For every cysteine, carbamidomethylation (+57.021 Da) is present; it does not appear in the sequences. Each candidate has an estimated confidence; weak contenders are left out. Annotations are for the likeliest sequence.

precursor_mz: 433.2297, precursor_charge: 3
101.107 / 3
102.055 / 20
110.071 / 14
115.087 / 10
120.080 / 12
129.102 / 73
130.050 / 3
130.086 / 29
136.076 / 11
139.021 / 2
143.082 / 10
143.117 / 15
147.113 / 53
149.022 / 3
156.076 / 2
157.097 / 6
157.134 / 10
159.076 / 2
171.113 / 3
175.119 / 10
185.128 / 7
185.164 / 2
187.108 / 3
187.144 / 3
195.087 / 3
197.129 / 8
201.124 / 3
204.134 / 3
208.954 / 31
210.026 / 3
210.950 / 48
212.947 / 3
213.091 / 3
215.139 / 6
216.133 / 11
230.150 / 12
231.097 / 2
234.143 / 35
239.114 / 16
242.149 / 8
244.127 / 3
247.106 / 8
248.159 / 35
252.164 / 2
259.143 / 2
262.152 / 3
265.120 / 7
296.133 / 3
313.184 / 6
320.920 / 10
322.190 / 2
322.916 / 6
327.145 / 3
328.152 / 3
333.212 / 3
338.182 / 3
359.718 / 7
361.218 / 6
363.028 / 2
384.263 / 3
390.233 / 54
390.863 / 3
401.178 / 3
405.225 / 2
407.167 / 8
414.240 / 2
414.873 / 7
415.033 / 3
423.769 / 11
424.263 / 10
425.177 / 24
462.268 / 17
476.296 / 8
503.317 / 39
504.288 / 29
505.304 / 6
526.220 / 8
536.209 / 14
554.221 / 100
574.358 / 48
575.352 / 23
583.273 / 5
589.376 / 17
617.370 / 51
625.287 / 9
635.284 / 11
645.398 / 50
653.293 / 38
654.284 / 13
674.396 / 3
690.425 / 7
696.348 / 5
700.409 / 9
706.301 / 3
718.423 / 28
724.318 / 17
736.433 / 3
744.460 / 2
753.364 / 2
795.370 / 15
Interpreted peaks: 147.113 (y1), 234.143 (y2), 333.212 (y3), 390.233 (y4), 503.317 (y5), 252.164 (y5++), 574.358 (y6), 645.398 (y7), 744.460 (y8), 239.114 (b2), 296.133 (b3), 425.177 (b4), 213.091 (b4++), 554.221 (b5), 653.293 (b6), 327.145 (b6++), 724.318 (b7), 795.370 (b8), 129.102 (y1-H2O), 130.086 (y1-NH3), 216.133 (y2-H2O), 187.108 (y4-NH3++), 407.167 (b4-H2O), 536.209 (b5-H2O), 635.284 (b6-H2O), 115.087 (internal-AA-CO), 143.082 (internal-AA), 143.117 (internal-VA-CO), 157.097 (internal-GV), 157.134 (internal-AL-CO), 159.076 (internal-TG), 171.113 (internal-VA), 185.128 (internal-AL), 242.149 (internal-VAA), 244.127 (internal-GVS), 313.184 (internal-AALG), 101.107 (Imm-K), 102.055 (Imm-E), 110.071 (Imm-H)
Best match: HTGEEVAALGVSK
Assignment confidence: 99%
Explained intensity: 58%
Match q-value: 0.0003
Protein's organism: Bacillus subtilis
Order not shown by the fragments: H1-T2

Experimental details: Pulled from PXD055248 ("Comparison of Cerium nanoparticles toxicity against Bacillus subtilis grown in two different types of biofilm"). This sample is of Bacillus subtilis origin. The sample: strain: NCIB3610. Enzymatic digestion was performed using trypsin. Instrument = Q Exactive.